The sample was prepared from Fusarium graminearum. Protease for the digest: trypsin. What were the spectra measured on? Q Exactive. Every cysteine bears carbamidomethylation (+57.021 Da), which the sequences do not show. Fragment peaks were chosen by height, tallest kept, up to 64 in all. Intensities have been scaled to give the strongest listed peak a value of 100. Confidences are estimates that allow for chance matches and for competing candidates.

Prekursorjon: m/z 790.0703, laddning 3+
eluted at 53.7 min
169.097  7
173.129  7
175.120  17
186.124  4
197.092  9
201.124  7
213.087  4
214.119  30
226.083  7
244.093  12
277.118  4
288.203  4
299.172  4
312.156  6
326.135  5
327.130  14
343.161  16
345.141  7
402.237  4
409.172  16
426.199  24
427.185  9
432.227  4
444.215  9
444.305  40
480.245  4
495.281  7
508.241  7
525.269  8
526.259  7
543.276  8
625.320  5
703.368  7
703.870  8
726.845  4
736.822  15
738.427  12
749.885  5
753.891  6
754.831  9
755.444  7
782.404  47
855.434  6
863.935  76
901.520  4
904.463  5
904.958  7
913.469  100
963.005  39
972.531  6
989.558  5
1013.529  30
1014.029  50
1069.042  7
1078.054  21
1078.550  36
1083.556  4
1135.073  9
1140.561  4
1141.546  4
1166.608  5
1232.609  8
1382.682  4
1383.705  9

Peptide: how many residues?
Residue count: 21.

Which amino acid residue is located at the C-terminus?
Arginine (R).

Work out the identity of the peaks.
ion	m/z
y16++	913.469
y15++	863.935
y18++ iso1	1014.029
y14++	782.404
y3	444.305
y17++	963.005
y19++ iso1	1078.550
b2	214.119
y18++	1013.529
b4-H2O	426.199
y19++	1078.054
y1	175.120
b3	343.161
NET-H2O internal	327.130
NE internal	244.093
y6-NH3	738.427
b4-NH3	427.185
b4	444.215
b2-NH3	197.092
y20++	1135.073
b5-H2O	525.269
y12++ iso1	703.870
b5	543.276
b12-H2O	1232.609
y12++	703.368
y19-H2O++	1069.042
NET internal	345.141
NE-H2O internal	226.083
TV internal	201.124
y8++	495.281
TV-CO internal	173.129
y16-NH3++	904.958
y13++	753.891
PVD internal	312.156
y8-NH3	972.531
b3-NH3	326.135
y16-H2O++	904.463
y8	989.558
y10++	625.320
a2	186.124

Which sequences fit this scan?
VNETVVYGTGVMESFPVDLRR, secure

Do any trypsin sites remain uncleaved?
The peptide has 1, after R20.

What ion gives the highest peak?
The ion y16++ gives the peak at m/z 913.469; it corresponds to the last 16 residues (VYGTGVMESFPVDLRR), charge 2+.

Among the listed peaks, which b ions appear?
b2, b3, b4 and b5.